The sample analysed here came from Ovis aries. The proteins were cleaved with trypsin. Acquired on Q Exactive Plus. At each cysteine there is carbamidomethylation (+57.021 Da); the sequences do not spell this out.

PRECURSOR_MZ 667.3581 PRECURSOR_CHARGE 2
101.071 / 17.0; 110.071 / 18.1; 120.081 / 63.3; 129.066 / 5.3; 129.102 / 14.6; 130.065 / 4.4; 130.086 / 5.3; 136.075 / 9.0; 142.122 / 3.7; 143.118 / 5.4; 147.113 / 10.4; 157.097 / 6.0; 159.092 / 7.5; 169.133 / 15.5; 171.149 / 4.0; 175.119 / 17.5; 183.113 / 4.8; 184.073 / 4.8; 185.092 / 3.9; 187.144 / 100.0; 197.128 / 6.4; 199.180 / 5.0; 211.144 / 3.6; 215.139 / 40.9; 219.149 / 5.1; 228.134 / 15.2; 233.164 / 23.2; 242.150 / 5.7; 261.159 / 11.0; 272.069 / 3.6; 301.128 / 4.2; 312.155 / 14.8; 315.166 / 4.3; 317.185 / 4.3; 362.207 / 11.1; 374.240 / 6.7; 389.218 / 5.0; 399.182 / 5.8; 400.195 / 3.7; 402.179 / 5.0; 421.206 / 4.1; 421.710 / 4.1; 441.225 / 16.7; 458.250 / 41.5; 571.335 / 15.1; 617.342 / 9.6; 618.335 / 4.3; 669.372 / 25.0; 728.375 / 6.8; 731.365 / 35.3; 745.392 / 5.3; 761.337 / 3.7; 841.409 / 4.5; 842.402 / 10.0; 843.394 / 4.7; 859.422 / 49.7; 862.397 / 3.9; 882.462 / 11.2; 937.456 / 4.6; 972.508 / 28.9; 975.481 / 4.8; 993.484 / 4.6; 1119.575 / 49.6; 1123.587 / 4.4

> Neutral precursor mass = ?
1332.702 Da, found by subtracting 1.00728 from the m/z and multiplying the difference by 2.

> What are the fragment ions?
101.071: imm. Q
120.081: imm. F
159.092: imm. W
175.119: y1
187.144: a2
197.128: b2-H2O
211.144: int(LP)
215.139: b2
233.164: int(IF-CO)
242.150: int(LQ)
261.159: int(IF)
362.207: b3
389.218: int(FLQ)
402.179: int(LQC)
441.225: y3-NH3
458.250: y3
571.335: y4
731.365: y5
842.402: y6-NH3
859.422: y6
972.508: y7
1119.575: y8

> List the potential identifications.
TIFLQCLPWR (99%)

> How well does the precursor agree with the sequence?
Compared with the calculated m/z (667.3579), the error amounts to +0.3 ppm.